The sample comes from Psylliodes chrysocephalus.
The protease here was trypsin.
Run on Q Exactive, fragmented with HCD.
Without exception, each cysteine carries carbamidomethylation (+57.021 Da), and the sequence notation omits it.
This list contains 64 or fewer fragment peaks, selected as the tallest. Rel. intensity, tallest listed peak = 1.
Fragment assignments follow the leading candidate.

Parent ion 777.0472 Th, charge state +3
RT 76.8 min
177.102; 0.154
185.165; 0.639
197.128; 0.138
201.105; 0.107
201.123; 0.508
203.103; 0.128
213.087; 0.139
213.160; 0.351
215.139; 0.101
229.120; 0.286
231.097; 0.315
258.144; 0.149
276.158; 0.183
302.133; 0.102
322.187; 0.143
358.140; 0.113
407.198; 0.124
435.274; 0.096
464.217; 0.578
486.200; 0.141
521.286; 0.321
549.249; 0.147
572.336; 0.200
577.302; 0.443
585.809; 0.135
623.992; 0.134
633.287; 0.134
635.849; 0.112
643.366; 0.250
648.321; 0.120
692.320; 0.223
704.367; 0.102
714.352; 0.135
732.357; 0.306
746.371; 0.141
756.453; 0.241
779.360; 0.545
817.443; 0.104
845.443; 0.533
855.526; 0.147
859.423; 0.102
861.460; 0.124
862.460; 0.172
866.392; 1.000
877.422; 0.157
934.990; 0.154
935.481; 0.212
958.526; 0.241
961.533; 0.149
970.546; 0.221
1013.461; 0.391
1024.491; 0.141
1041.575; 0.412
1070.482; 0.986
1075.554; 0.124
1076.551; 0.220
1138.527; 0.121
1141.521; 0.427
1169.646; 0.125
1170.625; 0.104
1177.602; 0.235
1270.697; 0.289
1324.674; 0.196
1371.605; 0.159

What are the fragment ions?
y2 +EK (276.158) | y3 +M (407.198) | y4 +G (464.217) | y5 +I (577.302) | y7 +SD (779.360) | y8 +S (866.392) | y9 +F (1013.461) | y10 +G (1070.482) | y11 +A (1141.521) | y13 +TE (1371.605) | b2 +LV (213.160) | b7 (732.357) | b8 +L (845.443) | b9 +I (958.526) | y2-H2O (258.144) | b7-H2O (714.352) | a2 (185.165) | a7 (704.367) | a8 (817.443) | internal IT-H2O (197.128) | internal DI-CO (201.123) | internal TE-CO (203.103) | internal TE-H2O (213.087) | internal IT (215.139) | internal DI (229.120) | internal TE (231.097) | internal TEA (302.133)

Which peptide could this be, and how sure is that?
LVGEEGFLITEAGFSSDIGMEK 0.99